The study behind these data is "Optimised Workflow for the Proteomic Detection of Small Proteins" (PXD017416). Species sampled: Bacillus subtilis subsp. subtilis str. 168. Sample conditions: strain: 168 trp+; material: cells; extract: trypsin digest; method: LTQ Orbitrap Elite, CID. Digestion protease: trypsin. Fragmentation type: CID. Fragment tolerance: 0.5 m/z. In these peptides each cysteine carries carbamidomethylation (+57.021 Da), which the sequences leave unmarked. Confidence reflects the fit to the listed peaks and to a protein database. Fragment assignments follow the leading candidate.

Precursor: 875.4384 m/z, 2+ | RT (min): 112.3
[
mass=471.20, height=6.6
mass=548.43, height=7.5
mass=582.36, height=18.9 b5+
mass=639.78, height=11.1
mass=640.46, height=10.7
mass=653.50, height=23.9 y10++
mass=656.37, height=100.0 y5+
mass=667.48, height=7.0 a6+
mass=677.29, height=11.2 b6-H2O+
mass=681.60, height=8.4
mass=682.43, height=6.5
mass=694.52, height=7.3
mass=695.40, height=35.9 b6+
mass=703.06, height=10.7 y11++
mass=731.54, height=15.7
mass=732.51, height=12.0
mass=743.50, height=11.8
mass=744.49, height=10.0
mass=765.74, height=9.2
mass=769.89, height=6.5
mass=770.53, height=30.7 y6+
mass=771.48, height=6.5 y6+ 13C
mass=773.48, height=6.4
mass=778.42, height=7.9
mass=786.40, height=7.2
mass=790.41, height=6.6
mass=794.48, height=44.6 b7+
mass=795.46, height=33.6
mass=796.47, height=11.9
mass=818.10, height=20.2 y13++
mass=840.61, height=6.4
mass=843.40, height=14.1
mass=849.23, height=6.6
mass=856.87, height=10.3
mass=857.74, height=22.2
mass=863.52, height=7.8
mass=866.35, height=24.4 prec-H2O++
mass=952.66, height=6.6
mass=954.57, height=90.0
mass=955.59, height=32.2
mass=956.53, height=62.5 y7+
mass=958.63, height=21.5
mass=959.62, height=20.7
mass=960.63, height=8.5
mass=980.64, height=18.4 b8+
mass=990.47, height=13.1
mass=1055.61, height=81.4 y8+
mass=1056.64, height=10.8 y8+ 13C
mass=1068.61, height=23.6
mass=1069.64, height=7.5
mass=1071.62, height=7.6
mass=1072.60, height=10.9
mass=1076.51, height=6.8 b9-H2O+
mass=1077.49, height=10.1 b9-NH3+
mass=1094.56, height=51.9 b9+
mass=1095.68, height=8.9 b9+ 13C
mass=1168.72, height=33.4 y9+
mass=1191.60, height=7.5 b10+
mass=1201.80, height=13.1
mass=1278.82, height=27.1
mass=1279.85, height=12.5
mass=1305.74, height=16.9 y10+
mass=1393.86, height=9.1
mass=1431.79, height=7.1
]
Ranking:
#1 DTEVHIVWNPPWTR: secure
Modifications: none; Molecular formula: C81H116N22O22; Monoisotopic mass: 1748.8635 Da